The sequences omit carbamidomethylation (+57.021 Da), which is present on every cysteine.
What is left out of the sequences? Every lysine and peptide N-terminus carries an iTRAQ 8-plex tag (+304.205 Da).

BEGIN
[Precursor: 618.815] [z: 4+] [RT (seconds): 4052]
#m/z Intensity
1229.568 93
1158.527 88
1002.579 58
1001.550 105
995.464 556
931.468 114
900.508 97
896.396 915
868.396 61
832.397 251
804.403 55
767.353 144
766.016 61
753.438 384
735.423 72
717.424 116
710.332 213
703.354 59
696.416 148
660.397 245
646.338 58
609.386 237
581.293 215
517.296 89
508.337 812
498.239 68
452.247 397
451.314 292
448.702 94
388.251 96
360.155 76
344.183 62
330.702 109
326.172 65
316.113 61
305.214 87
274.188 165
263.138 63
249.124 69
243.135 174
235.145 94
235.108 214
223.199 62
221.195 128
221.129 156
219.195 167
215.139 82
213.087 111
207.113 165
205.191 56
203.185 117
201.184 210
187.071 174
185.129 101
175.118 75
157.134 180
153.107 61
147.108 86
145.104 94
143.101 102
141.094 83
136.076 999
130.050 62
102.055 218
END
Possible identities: {"M(ox)EEGEVYAIETFGSTGK": 0.99}
PTMs: oxidation on M1
Formula: C94[13C]14H170N24[15N]2O37S
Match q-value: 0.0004
Peak annotations: 136.076 is Imm-Y, 896.396 is b5, 508.337 is y2, 995.464 is b6, 452.247 is b1, 753.438 is y5, 451.314 is y1, 832.397 is b5-CH4SO, 609.386 is y3, 102.055 is Imm-E, 581.293 is b2, 235.108 is internal-YA, 710.332 is b3, 157.134 is internal-AI-CO, 187.071 is internal-EG, 243.135 is internal-IE, 207.113 is internal-YA-CO, 221.129 is internal-TF-CO, 696.416 is y4, 767.353 is b4, 931.468 is b6-CH4SO, 1001.550 is y7, 185.129 is internal-AI, 900.508 is y6, 235.145 is internal-VY-CO, 1229.568 is b8, 517.296 is b2-CH4SO, 1158.527 is b7, 305.214 is whole tag, 215.139 is internal-IE-CO, 735.423 is y5-H2O, 249.124 is internal-TF, 326.172 is internal-IET-H2O, 263.138 is internal-VY, 344.183 is internal-IET, 316.113 is internal-EEG, 868.396 is a5, 703.354 is b4-CH4SO, 646.338 is b3-CH4SO

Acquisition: The material is from Rattus rattus. Recorded for this sample: material: INS-1E insulinoma cells; strain: INS-1E. The protease here was trypsin. Acquired on LTQ Orbitrap Velos with HCD.